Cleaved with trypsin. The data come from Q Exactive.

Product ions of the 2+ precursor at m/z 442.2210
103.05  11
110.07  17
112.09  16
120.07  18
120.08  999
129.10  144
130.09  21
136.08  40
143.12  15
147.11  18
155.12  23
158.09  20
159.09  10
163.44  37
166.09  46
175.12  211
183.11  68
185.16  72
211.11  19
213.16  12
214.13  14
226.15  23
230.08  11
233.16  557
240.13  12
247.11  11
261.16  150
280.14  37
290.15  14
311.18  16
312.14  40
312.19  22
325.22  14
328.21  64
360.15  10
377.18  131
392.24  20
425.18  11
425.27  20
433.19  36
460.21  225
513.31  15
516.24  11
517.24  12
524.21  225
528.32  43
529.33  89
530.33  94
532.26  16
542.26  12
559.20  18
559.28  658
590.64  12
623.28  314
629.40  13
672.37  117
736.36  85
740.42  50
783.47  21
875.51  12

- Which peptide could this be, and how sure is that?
  1) FLVM(ox)SDR 99%

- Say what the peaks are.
  y1 +R = 175.12, y2 +D = 290.15, y3 +S = 377.18, y4 +M(ox) = 524.21, y5 +V = 623.28, y5++ = 312.14, y6 +L = 736.36, b2 +FL = 261.16, y1-NH3 = 158.09, y3-NH3 = 360.15, y4-CH4SO = 460.21, y5-CH4SO = 559.28, y5-CH4SO++ = 280.14, y6-CH4SO = 672.37, a2 = 233.16, internal LV-CO = 185.16, internal LV = 213.16, internal VM(ox) = 247.11, imm R-NH3 = 112.09, imm F = 120.08